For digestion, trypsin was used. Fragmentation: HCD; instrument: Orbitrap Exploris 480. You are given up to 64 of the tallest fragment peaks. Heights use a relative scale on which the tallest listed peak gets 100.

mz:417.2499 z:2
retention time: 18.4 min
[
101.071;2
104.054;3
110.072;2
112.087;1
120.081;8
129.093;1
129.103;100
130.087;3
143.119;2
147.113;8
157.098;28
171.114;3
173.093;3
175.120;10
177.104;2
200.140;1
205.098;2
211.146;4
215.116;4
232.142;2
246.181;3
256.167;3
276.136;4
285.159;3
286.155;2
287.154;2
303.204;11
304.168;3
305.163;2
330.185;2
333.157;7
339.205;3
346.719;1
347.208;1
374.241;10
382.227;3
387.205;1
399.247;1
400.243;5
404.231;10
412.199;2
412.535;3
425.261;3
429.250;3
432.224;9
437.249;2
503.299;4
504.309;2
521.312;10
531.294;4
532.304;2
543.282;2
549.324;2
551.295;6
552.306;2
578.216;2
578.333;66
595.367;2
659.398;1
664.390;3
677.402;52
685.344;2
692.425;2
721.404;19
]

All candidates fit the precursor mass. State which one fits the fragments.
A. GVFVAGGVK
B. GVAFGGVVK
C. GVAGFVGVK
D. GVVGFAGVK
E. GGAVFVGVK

D: GVVGFAGVK. How many b and y ions does each candidate match? 8 for A, 6 for B, 9 for C, 11 for D and 6 for E.

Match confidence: 0.99
Explained peaks:
120.081: immonium F
129.103: a2
130.087: y1-NH3
147.113: y1
157.098: b2
177.104: internal-GF-CO
205.098: internal-GF
246.181: y2
256.167: b3
276.136: internal-GFA
303.204: y3
304.168: internal-VGF
333.157: internal-GFAG
339.205: y7++
374.241: y4
503.299: a6
521.312: y5
531.294: b6
578.333: y6
677.402: y7